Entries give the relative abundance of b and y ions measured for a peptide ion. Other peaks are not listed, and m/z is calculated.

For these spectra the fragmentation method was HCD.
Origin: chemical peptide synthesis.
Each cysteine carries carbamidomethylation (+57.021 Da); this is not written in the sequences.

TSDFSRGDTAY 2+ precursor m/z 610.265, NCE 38
182.08 | 100 y1
189.09 | 32 b2
253.12 | 18 y2
304.11 | 16 b3
433.69 | 2 b8++
451.18 | 2 b4
682.32 | 7 y6
694.32 | 6 b6
751.34 | 8 b7
769.35 | 36 y7
866.36 | 66 b8
916.42 | 55 y8
967.41 | 32 b9
1031.44 | 64 y9
1038.45 | 16 b10
1118.47 | 23 y10

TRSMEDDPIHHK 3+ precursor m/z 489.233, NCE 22
316.19 | 100 y5++
373.70 | 43 y6++
720.30 | 29 b6
835.33 | 57 b7

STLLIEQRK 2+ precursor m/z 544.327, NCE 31
147.11 | 1 y1
189.09 | 19 b2
302.17 | 30 b3
303.21 | 3 y2
337.20 | 7 y5++
393.75 | 19 y6++
415.26 | 19 b4
431.27 | 22 y3
450.29 | 34 y7++
500.81 | 8 y8++
528.34 | 2 b5
560.32 | 55 y4
657.38 | 2 b6
673.40 | 100 y5
786.48 | 67 y6
899.57 | 28 y7
941.54 | 2 b8

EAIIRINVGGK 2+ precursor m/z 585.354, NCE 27
147.11 | 47 y1
201.09 | 47 b2
204.13 | 55 y2
261.16 | 100 y3
314.17 | 27 b3
360.22 | 26 y4
405.75 | 2 b7++
427.26 | 2 b4
428.77 | 14 y8++
474.27 | 18 y5
485.31 | 56 y9++
520.83 | 75 y10++
583.36 | 22 b5
587.35 | 22 y6
696.44 | 14 b6
743.45 | 34 y7
810.48 | 33 b7
856.54 | 56 y8
909.55 | 57 b8
966.57 | 54 b9
969.62 | 30 y9
1023.59 | 50 b10
1040.66 | 6 y10

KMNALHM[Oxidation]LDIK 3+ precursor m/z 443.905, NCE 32
147.11 | 72 y1
260.14 | 3 b2
260.20 | 100 y2
348.19 | 23 b6++
374.19 | 2 b3
375.22 | 5 y3
386.70 | 3 y6++
421.70 | 16 b7++
445.22 | 5 b4
478.25 | 3 b8++
478.77 | 3 y8++
488.31 | 6 y4
558.31 | 14 b5
601.31 | 5 y10++
635.34 | 7 y5
695.37 | 7 b6
885.49 | 2 y7
956.52 | 2 y8
1070.51 | 1 b9

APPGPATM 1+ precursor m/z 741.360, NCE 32
169.10 | 11 b2
251.11 | 7 y2
266.15 | 1 b3
322.14 | 2 y3
323.17 | 29 b4
419.20 | 25 y4
476.22 | 11 y5
491.26 | 2 b6
573.27 | 100 y6

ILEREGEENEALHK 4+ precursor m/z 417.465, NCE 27
147.11 | 9 y1
227.18 | 11 b2
234.65 | 5 y4++
284.17 | 21 y2
299.17 | 2 y5++
356.19 | 10 y6++
397.26 | 20 y3
414.22 | 2 b7++
420.71 | 5 y7++
437.88 | 3 y11+++
468.29 | 41 y4
478.74 | 3 b8++
480.90 | 48 y12+++
507.58 | 4 b13+++
513.75 | 2 y9++
518.59 | 100 y13+++
535.76 | 4 b9++
597.34 | 19 y5
600.28 | 3 b10++
656.32 | 6 y11++
711.38 | 15 y6
720.84 | 10 y12++
840.42 | 3 y7
956.47 | 4 b8
1070.51 | 1 b9
1270.59 | 2 b11

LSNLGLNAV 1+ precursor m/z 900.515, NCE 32
189.12 | 5 y2
201.12 | 9 b2
303.17 | 16 y3
315.17 | 100 b3
416.25 | 6 y4
428.25 | 23 b4
473.27 | 8 y5
485.27 | 65 b5
586.36 | 9 y6
598.36 | 28 b6
712.40 | 11 b7
783.44 | 27 b8